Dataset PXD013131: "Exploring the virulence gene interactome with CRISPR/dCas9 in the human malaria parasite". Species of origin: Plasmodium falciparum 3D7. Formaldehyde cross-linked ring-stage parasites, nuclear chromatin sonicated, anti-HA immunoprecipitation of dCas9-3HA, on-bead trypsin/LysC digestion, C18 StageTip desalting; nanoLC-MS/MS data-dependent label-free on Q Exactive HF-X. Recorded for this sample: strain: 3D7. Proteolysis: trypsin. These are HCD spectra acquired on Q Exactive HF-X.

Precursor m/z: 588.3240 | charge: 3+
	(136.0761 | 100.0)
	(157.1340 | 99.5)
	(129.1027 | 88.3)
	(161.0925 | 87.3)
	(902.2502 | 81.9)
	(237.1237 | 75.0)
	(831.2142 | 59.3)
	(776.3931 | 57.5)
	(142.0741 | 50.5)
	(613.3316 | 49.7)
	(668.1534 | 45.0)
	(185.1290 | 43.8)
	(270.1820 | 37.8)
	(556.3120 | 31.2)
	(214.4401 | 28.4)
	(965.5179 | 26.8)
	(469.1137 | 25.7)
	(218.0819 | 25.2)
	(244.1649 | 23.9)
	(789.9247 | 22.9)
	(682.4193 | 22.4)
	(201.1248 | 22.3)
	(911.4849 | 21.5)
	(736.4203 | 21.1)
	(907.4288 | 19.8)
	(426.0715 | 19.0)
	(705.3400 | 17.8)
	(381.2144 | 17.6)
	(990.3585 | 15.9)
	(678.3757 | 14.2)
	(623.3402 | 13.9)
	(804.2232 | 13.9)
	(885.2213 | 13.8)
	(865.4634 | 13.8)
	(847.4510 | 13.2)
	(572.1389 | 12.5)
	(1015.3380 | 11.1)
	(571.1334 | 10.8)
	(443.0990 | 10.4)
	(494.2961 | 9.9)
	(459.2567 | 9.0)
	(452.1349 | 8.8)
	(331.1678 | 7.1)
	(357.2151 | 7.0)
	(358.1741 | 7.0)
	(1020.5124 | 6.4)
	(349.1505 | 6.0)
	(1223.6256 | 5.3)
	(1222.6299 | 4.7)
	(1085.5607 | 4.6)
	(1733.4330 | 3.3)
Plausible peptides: {"AIDKINDKEIEIFSK": "almost certain, 99%"}
PTMs: none | Calculated mass: 1761.9513 Da | Precursor mass error: -0.6 ppm | Backbone bonds with an ion: 7 of 14 | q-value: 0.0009 | Source protein: Glycerol-3-phosphate dehydrogenase (PF3D7_0306400, O97245) | Residues: 265-279 | Species: Plasmodium falciparum | Neutral mass: 1761.950 Da | Order not shown by the fragments: A1-I2, D3-I5, N6-K8, F13-K15
Fragment matches: y(1)-H2O = 129.1027, a(2) = 157.1340, b(2) = 185.1290, y(3) = 381.2144, y(4) = 494.2961, y(5) = 623.3402, y(6) = 736.4203, y(13) 2+ = 789.9247, y(7)-H2O = 847.4510, y(7) = 865.4634, y(10) = 1222.6299, y(10) isotope = 1223.6256